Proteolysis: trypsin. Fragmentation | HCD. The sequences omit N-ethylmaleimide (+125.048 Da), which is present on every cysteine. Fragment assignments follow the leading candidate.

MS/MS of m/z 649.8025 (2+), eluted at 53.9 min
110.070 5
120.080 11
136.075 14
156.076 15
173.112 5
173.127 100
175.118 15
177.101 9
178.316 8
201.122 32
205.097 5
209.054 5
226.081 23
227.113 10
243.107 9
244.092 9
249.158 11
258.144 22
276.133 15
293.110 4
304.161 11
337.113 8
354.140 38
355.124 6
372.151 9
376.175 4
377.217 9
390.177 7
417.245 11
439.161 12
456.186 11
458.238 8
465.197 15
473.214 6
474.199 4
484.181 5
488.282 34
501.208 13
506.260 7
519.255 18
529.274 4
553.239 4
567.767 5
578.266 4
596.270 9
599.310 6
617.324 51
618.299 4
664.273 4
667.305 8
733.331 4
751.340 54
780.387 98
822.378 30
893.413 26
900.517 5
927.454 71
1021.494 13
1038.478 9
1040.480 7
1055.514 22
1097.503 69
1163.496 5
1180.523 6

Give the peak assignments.
175.118	y1
304.161	y2
417.245	y3
488.282	y4
617.324	y5
780.387	y6
927.454	y7
1055.514	y8
244.092	b2
372.151	b3
599.310	y5-H2O
1038.478	y8-NH3
519.255	y8-H2O++
226.081	b2-H2O
354.140	b3-H2O
355.124	b3-NH3
501.208	b4-H2O
664.273	b5-H2O
243.107	int NQ
276.133	int QF
293.110	int YE
390.177	int NQF
553.239	int NQFY
120.080	immonium F
136.075	immonium Y

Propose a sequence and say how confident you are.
{"ENQFYEALER": 0.99}

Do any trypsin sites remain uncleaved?
None present.